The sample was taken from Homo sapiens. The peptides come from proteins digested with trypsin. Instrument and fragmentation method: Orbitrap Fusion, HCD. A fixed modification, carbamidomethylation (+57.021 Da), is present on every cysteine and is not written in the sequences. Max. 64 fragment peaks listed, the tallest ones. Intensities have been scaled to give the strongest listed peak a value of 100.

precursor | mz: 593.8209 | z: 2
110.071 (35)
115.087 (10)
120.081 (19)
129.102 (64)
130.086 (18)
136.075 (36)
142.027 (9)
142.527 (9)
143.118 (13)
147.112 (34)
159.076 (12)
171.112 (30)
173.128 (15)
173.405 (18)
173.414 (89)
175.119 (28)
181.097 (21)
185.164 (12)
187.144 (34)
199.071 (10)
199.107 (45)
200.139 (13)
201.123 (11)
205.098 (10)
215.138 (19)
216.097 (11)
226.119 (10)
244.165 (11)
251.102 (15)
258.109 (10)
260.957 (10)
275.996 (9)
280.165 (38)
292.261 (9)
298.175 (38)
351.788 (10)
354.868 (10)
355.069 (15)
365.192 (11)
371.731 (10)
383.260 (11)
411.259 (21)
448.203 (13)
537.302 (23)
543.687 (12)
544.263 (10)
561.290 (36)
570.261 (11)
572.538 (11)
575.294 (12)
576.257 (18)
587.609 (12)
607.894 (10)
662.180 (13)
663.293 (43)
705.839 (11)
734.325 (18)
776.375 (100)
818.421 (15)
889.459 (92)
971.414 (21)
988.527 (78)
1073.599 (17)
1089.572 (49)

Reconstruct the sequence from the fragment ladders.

Since the precursor at m/z 593.8209 has charge 2+, its neutral mass is 1185.627 Da.

Reading the y ions from the C-terminus, with water plus a proton (19.018) as the start:
y1 147.112: +128.094 = K
y 448.203: +301.091 = perhaps D + W (order unknown)
y 576.257: +128.054 = Q
y 663.293: +87.036 = S
y 776.375: +113.082 = L/I
y 889.459: +113.084 = L/I
y 988.527: +99.068 = V
y 1089.572: +101.045 = T
Step from the last y ion to MH+: 97.06 = P

The b series is read from the N-terminus and starts from a proton (1.007):
b2 199.107: +198.100 = perhaps P + T (order unknown)
b3 298.175: +99.068 = V
b4 411.259: +113.084 = L/I

From these steps alone: PTVLLSQ<gap 301.091>K. Mass does not tell L from I, so L stands for either.

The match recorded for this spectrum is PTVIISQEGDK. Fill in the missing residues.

EGD weighs 301.091, for the gap of 301.091.
The whole peptide comes to 1185.624 Da, against 1185.627 measured.

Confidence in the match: 99%
Explained peaks:
mz,ion
147.112,y1
448.203,y4
576.257,y5
663.293,y6
776.375,y7
889.459,y8
988.527,y9
1089.572,y10
199.107,b2
298.175,b3
411.259,b4
129.102,y1-18
130.086,y1-17
181.097,b2-18
280.165,b3-18
171.112,a2
173.128,int(TV-28)
201.123,int(TV)
216.097,int(SQ)
258.109,int(QE)